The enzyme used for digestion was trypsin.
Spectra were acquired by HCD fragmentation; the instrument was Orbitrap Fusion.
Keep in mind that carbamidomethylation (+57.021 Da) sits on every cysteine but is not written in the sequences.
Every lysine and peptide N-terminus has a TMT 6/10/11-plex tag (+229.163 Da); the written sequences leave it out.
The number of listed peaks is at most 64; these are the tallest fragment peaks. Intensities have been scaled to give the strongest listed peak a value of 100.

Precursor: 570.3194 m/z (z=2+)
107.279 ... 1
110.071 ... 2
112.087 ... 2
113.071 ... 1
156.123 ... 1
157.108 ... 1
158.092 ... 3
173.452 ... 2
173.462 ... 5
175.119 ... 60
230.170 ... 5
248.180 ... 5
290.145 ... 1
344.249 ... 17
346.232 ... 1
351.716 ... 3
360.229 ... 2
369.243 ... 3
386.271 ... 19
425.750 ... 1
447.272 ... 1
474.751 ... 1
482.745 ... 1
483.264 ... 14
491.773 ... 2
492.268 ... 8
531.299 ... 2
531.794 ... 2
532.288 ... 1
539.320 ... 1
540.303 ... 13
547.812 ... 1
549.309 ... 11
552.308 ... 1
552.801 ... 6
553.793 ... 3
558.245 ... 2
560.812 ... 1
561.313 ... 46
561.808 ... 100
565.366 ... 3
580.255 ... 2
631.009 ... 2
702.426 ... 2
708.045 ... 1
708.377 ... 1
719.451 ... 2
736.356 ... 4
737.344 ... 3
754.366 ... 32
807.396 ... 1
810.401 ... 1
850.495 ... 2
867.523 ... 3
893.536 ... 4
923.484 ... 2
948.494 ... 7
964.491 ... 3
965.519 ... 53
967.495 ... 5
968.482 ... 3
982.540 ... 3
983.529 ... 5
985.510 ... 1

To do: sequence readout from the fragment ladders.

Precursor at m/z 570.3194 and 2+, hence neutral mass 1138.624 Da.

For the y series, read from the C-terminus and start from water plus a proton (19.018):
y1 175.119: +156.101 = R
y2 290.145: +115.026 = D
y4 558.245: +268.100 = maybe H + M; order not shown
y6 754.366: +196.121 = maybe P + V; order not shown
How far from the last y ion to MH+? 385.27 = R with the terminal +229.16

b series, N-terminal end first, starting from the mass of a proton (1.007):
b1 386.271: +385.264 = R with the terminal +229.16
b(n) 719.451: +333.180 = a gap that this step does not resolve
b(n) 850.495: +131.044 = M
b(n) 965.519: +115.024 = D
Gap from the last b ion to MH+ - H2O: 156.10 = R

Between the cleavages of b 719.451 and y 558.245, by the precursor mass: 137.06 = H

These steps get as far as R[196.121 Da]HMDR, leaving the gaps open.

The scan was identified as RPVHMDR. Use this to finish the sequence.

196.121 = PV (calculated 196.121)
Total: 1138.623 Da calculated, 1138.624 Da from the precursor.

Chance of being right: 95%
Ions assigned:
  110.071 H immonium
  112.087 R-NH3 immonium
  157.108 y1-H2O
  158.092 y1-NH3
  175.119 y1
  230.170 tag ion
  290.145 y2
  351.716 b4-NH3^2+
  360.229 b4^2+
  386.271 b1
  425.750 b5^2+
  474.751 b6-NH3^2+
  483.264 b6^2+
  558.245 y4
  561.313 p-H2O^2+
  561.808 p-NH3^2+
  565.366 b3-NH3
  580.255 internal PVHMD
  702.426 b4-NH3
  719.451 b4
  736.356 y6-H2O
  737.344 y6-NH3
  754.366 y6
  850.495 b5
  948.494 b6-NH3
  965.519 b6